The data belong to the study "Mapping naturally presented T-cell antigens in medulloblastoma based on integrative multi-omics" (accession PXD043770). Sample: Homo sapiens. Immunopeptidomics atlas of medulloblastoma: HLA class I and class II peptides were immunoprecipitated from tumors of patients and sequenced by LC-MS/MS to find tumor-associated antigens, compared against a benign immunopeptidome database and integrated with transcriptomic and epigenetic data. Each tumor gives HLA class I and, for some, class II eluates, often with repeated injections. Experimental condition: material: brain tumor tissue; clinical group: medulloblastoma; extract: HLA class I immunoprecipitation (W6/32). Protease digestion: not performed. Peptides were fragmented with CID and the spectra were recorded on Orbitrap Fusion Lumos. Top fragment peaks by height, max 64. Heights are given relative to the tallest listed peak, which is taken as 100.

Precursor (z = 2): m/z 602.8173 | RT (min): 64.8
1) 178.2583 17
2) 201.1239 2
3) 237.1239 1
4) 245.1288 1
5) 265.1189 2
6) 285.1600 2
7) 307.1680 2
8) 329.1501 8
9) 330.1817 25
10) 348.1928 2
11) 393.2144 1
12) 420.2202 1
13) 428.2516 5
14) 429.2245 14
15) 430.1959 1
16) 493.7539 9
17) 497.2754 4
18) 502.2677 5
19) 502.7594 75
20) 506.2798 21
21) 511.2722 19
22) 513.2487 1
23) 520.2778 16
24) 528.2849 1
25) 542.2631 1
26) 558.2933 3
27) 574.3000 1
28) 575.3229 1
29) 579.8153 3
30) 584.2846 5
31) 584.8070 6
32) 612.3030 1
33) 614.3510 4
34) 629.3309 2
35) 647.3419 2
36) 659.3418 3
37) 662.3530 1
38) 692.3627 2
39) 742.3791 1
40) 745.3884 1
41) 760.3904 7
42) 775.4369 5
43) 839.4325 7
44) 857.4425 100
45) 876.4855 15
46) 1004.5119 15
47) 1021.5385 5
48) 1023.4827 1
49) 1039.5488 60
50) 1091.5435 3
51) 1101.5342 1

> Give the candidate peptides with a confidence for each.
LSFPTTKTYF - 0.99

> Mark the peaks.
b2: 201.1239
internal TY-CO: 237.1239
internal FP: 245.1288
internal TY: 265.1189
y2: 329.1501
b3-H2O: 330.1817
b3: 348.1928
internal KTY: 393.2144
y7-H2O 2+: 420.2202
internal PTTK: 428.2516
y7 2+: 429.2245
y3: 430.1959
y8-H2O 2+: 493.7539
y8 2+: 502.7594
b9-H2O 2+: 511.2722
b9 2+: 520.2778
b5-H2O: 528.2849
y4: 558.2933
b6-H2O: 629.3309
b6: 647.3419
y5: 659.3418
internal PTTKTY: 692.3627
y6-H2O: 742.3791
y6: 760.3904
b7: 775.4369
y7-H2O: 839.4325
y7: 857.4425
b8: 876.4855
y8: 1004.5119
b9-H2O: 1021.5385
b9: 1039.5488
y9: 1091.5435